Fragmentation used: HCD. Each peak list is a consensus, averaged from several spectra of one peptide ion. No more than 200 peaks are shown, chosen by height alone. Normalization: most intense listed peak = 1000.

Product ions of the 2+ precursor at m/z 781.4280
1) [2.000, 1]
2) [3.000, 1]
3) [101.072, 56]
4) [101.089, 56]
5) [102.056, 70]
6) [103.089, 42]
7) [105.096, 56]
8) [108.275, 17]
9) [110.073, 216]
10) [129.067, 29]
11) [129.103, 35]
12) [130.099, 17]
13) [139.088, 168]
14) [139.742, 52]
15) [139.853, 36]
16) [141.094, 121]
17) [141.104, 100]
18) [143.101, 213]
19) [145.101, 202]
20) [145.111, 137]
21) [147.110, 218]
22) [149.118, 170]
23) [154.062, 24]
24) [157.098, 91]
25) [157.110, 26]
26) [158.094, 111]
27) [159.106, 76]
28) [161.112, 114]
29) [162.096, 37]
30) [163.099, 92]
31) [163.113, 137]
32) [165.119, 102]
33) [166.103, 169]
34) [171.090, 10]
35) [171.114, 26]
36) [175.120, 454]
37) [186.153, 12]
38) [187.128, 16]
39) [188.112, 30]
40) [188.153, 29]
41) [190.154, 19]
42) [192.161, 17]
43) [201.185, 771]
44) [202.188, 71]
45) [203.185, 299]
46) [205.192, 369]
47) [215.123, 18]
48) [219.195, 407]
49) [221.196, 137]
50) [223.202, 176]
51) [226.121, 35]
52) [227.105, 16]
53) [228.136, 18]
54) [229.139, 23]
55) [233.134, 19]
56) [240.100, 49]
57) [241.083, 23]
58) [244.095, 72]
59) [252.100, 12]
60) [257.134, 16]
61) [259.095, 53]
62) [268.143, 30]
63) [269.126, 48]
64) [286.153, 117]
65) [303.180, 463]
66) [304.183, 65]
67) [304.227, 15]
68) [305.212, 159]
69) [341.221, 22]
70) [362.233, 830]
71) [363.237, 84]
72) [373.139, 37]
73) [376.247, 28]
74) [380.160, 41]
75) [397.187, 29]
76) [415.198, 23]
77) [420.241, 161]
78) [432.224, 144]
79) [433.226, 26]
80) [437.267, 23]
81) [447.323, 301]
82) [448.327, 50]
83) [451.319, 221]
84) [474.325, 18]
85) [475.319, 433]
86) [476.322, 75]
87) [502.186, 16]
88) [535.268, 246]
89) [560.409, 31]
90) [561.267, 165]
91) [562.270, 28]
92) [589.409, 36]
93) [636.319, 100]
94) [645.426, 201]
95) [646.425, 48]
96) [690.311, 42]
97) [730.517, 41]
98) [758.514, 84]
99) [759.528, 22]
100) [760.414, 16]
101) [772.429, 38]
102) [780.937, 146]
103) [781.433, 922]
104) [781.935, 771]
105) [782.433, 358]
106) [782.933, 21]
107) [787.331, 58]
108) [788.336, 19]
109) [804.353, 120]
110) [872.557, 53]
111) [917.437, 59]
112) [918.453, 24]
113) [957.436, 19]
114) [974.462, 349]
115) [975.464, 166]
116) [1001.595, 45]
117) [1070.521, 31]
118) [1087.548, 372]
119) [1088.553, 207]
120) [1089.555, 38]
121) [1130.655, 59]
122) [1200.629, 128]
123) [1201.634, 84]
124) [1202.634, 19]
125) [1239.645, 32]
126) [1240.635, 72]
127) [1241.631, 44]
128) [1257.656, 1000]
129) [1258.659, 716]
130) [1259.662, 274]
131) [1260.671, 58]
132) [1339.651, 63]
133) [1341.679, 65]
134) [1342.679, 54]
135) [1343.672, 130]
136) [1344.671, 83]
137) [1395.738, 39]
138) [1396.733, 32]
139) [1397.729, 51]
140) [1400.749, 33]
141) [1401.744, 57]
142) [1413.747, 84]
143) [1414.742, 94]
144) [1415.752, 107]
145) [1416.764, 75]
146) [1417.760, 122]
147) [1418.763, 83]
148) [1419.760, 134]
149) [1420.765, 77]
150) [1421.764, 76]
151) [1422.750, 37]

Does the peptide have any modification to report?
Yep: an iTRAQ 8-plex tag on the N-terminus.

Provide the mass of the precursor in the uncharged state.
1560.841 Da, where the mass equals 2 times (m/z − 1.00728).

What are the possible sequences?
[+304.2054]-GILGINEEEQR
Match confidence: 0.99

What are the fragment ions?
781.433 is precursor²⁺, 362.233 is b(1), 781.935 is precursor²⁺ 13C, 303.180 is y(2), 175.120 is y(1), 475.319 is b(2), 1087.548 is y(9), 782.433 is precursor²⁺ 13C2, 974.462 is y(8), 447.323 is a(2), 535.268 is y(9)-H2O²⁺, 1088.553 is y(9) 13C, 645.426 is b(4), 975.464 is y(8) 13C, 561.267 is y(4), 305.212 is whole tag, 432.224 is y(3), 1200.629 is y(10), 804.353 is y(6), 286.153 is y(2)-NH3, 158.094 is y(1)-NH3, 363.237 is b(1) 13C, 1201.634 is y(10) 13C, 758.514 is b(5), 476.322 is b(2) 13C, 102.056 is immonium E, 304.183 is y(2) 13C, 1130.655 is b(8), 917.437 is y(7), 787.331 is y(6)-NH3, 101.072 is immonium Q, 872.557 is b(6), 448.327 is a(2) 13C, 646.425 is b(4) 13C, 1001.595 is b(7), 690.311 is y(5), 730.517 is a(5), 772.429 is precursor-H2O²⁺, 1089.555 is y(9) 13C2, 373.139 is int NEE, 1070.521 is y(9)-NH3, 560.409 is a(3), 562.270 is y(4) 13C, 157.110 is y(1)-H2O, 433.226 is y(3) 13C, 918.453 is y(7) 13C, 415.198 is y(3)-NH3, 759.528 is b(5) 13C, 782.933 is precursor²⁺ 13C3, 957.436 is y(8)-NH3, 1202.634 is y(10) 13C2, 788.336 is y(6)-NH3 13C, 502.186 is int NEEE

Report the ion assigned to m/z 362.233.
The ion observed at m/z 362.233 is b(1). It represents the first residue (G), charge 1+.

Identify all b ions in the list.
b1, b2, b4, b5, b6, b7 and b8.

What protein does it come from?
Aspartate--tRNA ligase (aspS, P21889), residues 501 to 511.

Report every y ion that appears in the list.
y1, y2, y3, y4, y5, y6, y7, y8, y9 and y10.